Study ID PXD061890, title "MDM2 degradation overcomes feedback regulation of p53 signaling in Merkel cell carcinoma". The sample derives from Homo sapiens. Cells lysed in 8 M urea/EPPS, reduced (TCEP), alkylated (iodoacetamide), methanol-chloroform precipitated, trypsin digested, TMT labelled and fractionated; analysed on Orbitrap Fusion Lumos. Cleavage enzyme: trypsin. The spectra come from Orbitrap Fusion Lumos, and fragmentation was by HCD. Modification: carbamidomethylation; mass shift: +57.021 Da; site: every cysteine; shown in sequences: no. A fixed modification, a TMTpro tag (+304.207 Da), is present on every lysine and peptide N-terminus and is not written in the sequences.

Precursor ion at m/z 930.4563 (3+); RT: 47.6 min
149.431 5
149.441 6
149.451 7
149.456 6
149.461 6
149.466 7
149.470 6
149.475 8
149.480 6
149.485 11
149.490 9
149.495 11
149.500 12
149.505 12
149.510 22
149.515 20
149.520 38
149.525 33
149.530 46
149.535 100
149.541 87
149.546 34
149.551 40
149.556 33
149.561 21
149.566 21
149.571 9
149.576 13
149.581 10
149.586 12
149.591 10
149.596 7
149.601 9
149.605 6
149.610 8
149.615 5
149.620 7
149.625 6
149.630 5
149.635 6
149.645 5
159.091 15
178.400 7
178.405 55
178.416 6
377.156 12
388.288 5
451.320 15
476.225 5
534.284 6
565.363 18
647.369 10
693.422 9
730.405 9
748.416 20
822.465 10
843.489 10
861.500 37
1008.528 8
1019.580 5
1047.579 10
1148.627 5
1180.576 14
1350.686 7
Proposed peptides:
1) DNLTLWTSDMQGDGEEQNK | very high
Mods: only the fixed ones
Elemental formula: C105[13C]14H187N27[15N]4O43S
Monoisotopic mass: 2788.3471 Da
Precursor error: -0.0 ppm
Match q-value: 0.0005
Protein match: 14-3-3 protein epsilon (YWHAE, P62258)
Protein's organism: Homo sapiens
Measured neutral mass: 2788.347 Da
Order taken from the database: D1-N2, S8-D9, M10-Q11, G12-D13, G14-E15
Assigned peaks: 451.320 (y1), 565.363 (y2), 693.422 (y3), 822.465 (y4), 1008.528 (y6), 1180.576 (y8), 534.284 (b2), 647.369 (b3), 748.416 (b4), 861.500 (b5), 1047.579 (b6), 1148.627 (b7), 1350.686 (b9), 730.405 (b4-H2O), 843.489 (b5-H2O), 1019.580 (a6), 159.091 (Imm-W)